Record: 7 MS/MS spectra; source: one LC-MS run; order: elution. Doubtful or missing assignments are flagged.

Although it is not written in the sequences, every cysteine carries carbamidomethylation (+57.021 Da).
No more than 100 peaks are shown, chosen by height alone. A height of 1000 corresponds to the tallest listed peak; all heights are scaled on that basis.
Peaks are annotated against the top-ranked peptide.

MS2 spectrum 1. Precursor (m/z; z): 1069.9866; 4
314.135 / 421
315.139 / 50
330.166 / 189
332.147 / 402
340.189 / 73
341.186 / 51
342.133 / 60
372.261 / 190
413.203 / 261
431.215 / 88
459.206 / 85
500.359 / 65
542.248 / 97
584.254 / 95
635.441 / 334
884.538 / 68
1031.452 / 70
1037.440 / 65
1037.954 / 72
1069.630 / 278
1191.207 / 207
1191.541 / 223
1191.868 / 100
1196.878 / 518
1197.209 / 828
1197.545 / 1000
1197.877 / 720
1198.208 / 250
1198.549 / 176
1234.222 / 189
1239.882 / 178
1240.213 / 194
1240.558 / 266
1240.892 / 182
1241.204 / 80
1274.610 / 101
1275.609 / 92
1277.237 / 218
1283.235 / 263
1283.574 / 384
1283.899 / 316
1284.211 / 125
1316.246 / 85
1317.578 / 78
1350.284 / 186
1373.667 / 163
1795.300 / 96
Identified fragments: none
Plausible peptides: unassigned
Precursor neutral mass: 4275.917 Da

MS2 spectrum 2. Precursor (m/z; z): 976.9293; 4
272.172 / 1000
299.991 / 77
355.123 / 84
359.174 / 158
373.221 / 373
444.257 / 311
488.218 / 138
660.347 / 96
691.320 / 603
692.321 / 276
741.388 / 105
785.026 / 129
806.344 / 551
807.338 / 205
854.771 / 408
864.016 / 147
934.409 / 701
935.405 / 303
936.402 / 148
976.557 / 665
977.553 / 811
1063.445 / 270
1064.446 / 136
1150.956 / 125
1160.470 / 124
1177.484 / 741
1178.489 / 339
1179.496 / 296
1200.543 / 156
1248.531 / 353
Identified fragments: none
Plausible peptides: not identified
Precursor neutral mass: 3903.688 Da

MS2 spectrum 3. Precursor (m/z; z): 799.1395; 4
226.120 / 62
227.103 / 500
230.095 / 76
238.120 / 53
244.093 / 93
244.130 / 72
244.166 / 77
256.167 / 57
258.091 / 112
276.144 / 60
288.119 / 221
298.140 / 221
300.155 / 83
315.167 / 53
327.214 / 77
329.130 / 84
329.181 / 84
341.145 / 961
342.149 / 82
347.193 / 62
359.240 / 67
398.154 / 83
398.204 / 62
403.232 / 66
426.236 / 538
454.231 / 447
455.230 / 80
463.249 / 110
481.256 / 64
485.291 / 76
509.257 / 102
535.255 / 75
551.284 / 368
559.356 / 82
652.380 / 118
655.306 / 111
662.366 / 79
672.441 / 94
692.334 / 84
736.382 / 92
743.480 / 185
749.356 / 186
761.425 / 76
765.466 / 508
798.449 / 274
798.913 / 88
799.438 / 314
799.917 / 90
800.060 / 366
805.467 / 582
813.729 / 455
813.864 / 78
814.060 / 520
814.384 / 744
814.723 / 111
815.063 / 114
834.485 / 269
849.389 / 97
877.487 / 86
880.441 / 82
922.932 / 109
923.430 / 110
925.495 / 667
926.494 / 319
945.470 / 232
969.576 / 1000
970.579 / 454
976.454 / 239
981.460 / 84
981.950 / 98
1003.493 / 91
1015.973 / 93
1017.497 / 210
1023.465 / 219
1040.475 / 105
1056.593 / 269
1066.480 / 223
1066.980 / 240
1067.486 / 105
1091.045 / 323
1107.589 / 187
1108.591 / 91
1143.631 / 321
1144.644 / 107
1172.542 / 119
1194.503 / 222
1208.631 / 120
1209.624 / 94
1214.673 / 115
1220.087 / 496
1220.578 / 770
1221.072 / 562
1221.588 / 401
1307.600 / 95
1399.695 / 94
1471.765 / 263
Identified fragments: none
Plausible peptides: none found
Precursor neutral mass: 3192.529 Da

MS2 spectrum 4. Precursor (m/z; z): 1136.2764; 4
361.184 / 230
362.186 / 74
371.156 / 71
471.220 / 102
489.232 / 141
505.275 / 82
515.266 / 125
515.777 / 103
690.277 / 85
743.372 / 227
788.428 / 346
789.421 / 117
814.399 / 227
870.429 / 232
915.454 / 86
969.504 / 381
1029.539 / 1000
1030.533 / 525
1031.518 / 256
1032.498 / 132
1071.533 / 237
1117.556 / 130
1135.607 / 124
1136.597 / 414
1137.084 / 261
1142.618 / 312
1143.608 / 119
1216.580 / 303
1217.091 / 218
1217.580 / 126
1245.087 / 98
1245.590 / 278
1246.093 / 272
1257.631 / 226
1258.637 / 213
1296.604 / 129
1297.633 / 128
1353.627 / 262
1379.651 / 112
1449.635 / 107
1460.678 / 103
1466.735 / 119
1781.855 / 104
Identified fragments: none
Plausible peptides: unidentified
Precursor neutral mass: 4541.076 Da

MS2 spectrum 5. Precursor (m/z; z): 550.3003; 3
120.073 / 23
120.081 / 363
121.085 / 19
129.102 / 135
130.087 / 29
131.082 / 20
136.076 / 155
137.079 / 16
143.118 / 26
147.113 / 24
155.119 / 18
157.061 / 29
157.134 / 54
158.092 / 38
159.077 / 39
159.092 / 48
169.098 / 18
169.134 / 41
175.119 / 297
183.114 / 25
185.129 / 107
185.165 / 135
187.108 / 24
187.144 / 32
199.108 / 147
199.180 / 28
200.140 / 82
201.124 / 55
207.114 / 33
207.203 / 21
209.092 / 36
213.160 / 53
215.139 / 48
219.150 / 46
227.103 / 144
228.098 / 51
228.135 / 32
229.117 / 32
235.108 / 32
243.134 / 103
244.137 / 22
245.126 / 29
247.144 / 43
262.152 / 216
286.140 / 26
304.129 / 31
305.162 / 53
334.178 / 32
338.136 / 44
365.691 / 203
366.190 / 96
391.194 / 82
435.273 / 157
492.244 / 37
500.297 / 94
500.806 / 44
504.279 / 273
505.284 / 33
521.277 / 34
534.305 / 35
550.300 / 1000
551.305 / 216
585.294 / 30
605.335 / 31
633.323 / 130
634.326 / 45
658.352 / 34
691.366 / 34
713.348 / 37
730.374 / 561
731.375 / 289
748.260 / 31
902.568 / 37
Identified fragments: none
Plausible peptides: unidentified
Precursor neutral mass: 1647.879 Da

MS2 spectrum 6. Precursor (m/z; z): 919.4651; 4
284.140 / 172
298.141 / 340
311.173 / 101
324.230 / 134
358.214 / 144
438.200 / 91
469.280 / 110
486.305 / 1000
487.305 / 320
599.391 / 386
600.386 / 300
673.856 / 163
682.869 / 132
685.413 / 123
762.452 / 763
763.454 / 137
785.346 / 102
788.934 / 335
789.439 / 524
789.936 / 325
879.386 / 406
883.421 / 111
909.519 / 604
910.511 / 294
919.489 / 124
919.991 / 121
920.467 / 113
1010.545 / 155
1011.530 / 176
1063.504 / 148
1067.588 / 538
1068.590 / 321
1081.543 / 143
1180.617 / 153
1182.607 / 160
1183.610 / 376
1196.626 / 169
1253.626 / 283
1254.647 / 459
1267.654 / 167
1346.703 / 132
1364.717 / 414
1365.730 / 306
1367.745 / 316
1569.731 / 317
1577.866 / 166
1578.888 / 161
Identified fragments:
* 486.305 = y_4
* 762.452 = y_6
* 909.519 = y_7
* 1067.588 = y_9
* 1364.717 = y_12
* 599.391 = y_5
* 298.141 = PAE internal
* 1068.590 = y_9+i
* 487.305 = y_4+i
* 1365.730 = y_12+i
* 284.140 = PW internal
* 1196.626 = y_10
* 1267.654 = y_11
* 673.856 = y_12-H2O²⁺
* 763.454 = y_6+i
* 682.869 = y_12²⁺
* 1346.703 = y_12-H2O
* 469.280 = y_4-NH3
Plausible peptides:
* KKPWMTFCSSEWPVFGVGWPAEGTFYLPTIR	0.90
Molecular formula: C176H248N40O43S2 | Precursor error: +11.5 ppm | Precursor neutral mass: 3673.831 Da

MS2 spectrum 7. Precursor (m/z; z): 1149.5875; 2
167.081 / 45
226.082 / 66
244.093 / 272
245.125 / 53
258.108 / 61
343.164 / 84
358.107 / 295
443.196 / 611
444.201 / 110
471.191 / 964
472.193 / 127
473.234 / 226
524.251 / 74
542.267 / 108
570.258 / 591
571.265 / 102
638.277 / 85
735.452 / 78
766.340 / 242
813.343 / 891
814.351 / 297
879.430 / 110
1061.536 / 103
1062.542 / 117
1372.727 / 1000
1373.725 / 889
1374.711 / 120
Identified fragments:
* 1372.727 = y_11
* 471.191 = b_4
* 813.343 = b_7
* 1373.725 = y_11+i
* 443.196 = a_4
* 570.258 = b_5
* 814.351 = b_7+i
* 358.107 = b_3
* 244.093 = NE internal
* 766.340 = PFTYEQ internal
* 472.193 = b_4+i
* 444.201 = a_4+i
* 542.267 = a_5
* 571.265 = b_5+i
* 343.164 = VNE internal
* 735.452 = y_6
* 226.082 = NE-H2O internal
* 258.108 = EQ internal
Plausible peptides:
* [-17.0265]-QMDLVNEIPFTYEQLSIFK	0.90
Molecular formula: C107H160N22O32S | Precursor error: +13.7 ppm | Precursor neutral mass: 2297.160 Da

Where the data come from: Taxon: Mus musculus. Conditions of this sample: strain: GAN-KP gastric cancer cells; material: extracellular vesicles from conditioned medium. enzyme=trypsin. MS instrument: Q Exactive.